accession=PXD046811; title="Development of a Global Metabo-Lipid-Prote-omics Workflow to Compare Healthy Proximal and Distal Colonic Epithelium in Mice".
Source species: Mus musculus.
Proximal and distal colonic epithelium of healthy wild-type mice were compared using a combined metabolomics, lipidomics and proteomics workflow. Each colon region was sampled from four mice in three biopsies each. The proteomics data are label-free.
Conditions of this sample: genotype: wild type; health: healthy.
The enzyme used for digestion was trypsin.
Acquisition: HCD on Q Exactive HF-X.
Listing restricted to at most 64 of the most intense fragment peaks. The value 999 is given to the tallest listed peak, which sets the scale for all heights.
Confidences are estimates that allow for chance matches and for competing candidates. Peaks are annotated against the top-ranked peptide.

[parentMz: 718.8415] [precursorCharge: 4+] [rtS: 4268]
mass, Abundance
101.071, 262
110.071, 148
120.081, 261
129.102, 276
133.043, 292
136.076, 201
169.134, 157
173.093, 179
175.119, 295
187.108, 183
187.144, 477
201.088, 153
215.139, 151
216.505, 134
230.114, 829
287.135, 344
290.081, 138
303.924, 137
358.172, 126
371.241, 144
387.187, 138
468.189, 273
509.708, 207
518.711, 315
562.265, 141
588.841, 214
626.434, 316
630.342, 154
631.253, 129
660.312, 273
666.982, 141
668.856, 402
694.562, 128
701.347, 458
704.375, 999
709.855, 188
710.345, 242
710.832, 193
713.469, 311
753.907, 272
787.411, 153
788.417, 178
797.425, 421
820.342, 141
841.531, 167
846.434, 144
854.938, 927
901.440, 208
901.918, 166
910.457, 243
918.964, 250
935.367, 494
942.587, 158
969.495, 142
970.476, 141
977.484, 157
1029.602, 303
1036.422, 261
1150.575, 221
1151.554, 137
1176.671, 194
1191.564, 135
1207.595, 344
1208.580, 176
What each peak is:
  101.071 immonium Q
  120.081 immonium F
  133.043 immonium C(cam)
  175.119 y1
  187.108 int(SV)
  187.144 a2
  215.139 b2
  230.114 int(TQ)
  290.081 int(EC(+57.02))
  371.241 b3
  468.189 b7^2+
  509.708 b8-18^2+
  518.711 b8^2+
  588.841 y10^2+
  626.434 y5
  631.253 b10-18^2+
  660.312 b5
  668.856 y11^2+
  704.375 y12^2+
  713.469 y6
  753.907 y13^2+
  788.417 y14-18^2+
  797.425 y14^2+
  820.342 b6
  841.531 y7
  846.434 y15-17^2+
  854.938 y15^2+
  910.457 y16-17^2+
  918.964 y16^2+
  935.367 b7
  969.495 y17^2+
  1029.602 y9
  1036.422 b8
  1176.671 y10
Likeliest peptide: TLREC(+57.02)C(+57.02)DTQDSVAC(+57.02)FSTQSPLLKR
P(correct): 0.99
Molecular formula: C117H194N36O42S3
Matched intensity: 65%
Cleavages seen: 17 of 23
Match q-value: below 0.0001
Source protein: Vitamin D-binding protein (Gc, P21614)
Organism: Mus musculus
Observed mass: 2871.337 Da
Order not fixed by the main ion series: T1-L2, E4-C5, S16-T17, P20-K23